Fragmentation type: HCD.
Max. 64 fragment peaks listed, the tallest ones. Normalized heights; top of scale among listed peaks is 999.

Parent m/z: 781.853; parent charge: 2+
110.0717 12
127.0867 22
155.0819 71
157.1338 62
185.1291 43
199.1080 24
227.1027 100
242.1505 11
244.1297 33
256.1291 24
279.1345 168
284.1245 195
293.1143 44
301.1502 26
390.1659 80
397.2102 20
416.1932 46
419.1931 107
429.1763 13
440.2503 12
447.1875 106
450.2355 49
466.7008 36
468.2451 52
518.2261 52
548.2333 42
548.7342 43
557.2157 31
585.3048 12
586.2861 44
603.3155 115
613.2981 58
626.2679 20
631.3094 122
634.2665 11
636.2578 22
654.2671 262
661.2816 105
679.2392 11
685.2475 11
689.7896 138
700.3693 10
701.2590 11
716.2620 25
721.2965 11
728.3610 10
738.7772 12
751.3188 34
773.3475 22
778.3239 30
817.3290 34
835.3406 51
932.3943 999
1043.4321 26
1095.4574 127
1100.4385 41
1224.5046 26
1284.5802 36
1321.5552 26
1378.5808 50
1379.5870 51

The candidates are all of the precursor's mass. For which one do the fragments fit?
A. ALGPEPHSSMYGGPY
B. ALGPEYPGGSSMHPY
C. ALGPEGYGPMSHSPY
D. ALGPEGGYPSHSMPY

Candidate B: ALGPEYPGGSSMHPY. b and y ions matched to peaks: 12 for A, 21 for B, 13 for C and 14 for D.

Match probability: 0.99
Fragment annotation:
mz,ion
932.3943,y9
284.1245,internal GPE
279.1345,y2
689.7896,y13^2+
1095.4574,y10
631.3094,b6
603.3155,a6
447.1875,internal GPEY
661.2816,y12^2+
227.1027,internal PE
390.1659,internal PEY
155.0819,internal GP
157.1338,a2
613.2981,b6-H2O
468.2451,b5
1379.5870,y13 M+1
835.3406,y8
1378.5808,y13
450.2355,b5-H2O
416.1932,y3
293.1143,internal EY
548.7342,y10^2+ M+1
185.1291,b2
548.2333,y10^2+
1284.5802,b13
466.7008,y9^2+
817.3290,y8-H2O
778.3239,y7
1224.5046,y11
1321.5552,y12
199.1080,internal PE-CO
127.0867,internal GP-CO
397.2102,internal LGPE
110.0717,imm(H)
440.2503,a5
242.1505,b3
721.2965,y6
634.2665,y5
700.3693,a7
728.3610,b7